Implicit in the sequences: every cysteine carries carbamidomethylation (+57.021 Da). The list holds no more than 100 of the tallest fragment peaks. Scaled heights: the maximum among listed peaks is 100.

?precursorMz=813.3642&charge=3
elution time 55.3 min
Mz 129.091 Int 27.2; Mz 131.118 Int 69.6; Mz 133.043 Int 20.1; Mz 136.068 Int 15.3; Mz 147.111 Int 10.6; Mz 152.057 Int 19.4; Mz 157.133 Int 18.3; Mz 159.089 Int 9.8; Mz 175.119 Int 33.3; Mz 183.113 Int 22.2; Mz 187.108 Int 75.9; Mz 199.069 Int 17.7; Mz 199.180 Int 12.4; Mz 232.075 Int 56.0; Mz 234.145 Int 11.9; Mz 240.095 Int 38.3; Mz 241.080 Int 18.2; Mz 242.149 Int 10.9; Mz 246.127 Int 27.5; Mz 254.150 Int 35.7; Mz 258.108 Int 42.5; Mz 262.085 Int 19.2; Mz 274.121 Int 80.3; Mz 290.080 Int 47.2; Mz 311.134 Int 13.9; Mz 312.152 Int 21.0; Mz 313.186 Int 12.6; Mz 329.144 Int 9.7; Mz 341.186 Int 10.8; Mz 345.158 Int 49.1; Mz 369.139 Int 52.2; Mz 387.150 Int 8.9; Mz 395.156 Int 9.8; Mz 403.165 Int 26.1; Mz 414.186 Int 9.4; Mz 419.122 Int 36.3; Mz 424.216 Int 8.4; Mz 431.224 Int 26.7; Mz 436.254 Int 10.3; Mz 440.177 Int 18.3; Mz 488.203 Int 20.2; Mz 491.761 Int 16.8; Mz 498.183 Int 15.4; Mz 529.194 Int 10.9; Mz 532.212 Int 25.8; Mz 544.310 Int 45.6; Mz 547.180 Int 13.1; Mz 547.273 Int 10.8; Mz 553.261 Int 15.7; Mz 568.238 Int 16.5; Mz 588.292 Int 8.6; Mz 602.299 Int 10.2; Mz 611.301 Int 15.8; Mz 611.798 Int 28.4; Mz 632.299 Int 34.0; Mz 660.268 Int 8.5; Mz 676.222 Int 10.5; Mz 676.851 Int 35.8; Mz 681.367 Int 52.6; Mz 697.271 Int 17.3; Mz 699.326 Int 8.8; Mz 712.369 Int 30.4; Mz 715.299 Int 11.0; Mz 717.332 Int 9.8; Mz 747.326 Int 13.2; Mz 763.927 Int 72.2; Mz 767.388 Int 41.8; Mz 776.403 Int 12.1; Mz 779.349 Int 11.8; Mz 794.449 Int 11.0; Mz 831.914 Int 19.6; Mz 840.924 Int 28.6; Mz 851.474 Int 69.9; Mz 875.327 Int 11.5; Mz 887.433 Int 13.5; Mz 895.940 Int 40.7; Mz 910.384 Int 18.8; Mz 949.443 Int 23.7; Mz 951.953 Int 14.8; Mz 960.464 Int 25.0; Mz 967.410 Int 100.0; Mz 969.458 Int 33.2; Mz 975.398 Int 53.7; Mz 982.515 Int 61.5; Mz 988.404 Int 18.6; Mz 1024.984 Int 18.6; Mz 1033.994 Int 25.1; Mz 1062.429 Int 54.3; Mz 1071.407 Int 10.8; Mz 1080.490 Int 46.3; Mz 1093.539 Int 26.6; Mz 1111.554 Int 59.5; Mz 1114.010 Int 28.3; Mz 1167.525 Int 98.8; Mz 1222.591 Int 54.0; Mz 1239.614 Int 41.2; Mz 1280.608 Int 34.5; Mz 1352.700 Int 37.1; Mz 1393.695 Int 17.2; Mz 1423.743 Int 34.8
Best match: ICEEQEQALQEMGLHLS[+79.9663]QSK
Certainty: medium, 75%
Competing matches: ICEEQEQALQEMGLHLSQS[+79.9663]K [very low, 20%]
From protein: RUN and FYVE domain-containing protein 1 (RUFY1, Q96T51); Organism: Homo sapiens; Precursor neutral mass: 2437.071 Da
Fragment assignments for the first candidate: 133.043: imm C(cam), 147.111: y1+, 234.145: y2+, 246.127: a2+, 274.121: b2+, 311.134: internal EQA-H2O, 313.186: internal QAL, 329.144: internal EQA, 341.186: y6-H3PO4++, 369.139: internal EEQ-H2O, 387.150: internal EEQ, 403.165: b3+, 419.122: internal CEE, 431.224: y4-H3PO4+, 491.761: y9-H3PO4++, 529.194: y4+, 532.212: b4+, 544.310: y5-H3PO4+, 547.180: internal CEEQ, 660.268: b5+, 676.851: y12-H3PO4++, 681.367: y6-H3PO4+, 712.369: y13-H3PO4++, 717.332: y12-NH3++, 776.403: y14-H3PO4++, 779.349: y6+, 794.449: y7-H3PO4+, 840.924: y15-H3PO4++, 851.474: y8-H3PO4+, 949.443: y8+, 969.458: y17-H3PO4++, 982.515: y9-H3PO4+, 988.404: b8+, 1033.994: y18-H3PO4++, 1080.490: y9+, 1111.554: y10-H3PO4+, 1114.010: y19-H3PO4++, 1239.614: y11-H3PO4+, 1352.700: y12-H3PO4+, 1423.743: y13-H3PO4+

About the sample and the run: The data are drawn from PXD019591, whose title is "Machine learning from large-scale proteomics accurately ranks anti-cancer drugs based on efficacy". The sample derives from Homo sapiens. Conditions of this sample: material: cancer cell line. The digestion used trypsin. The spectra were recorded on Q Exactive Plus.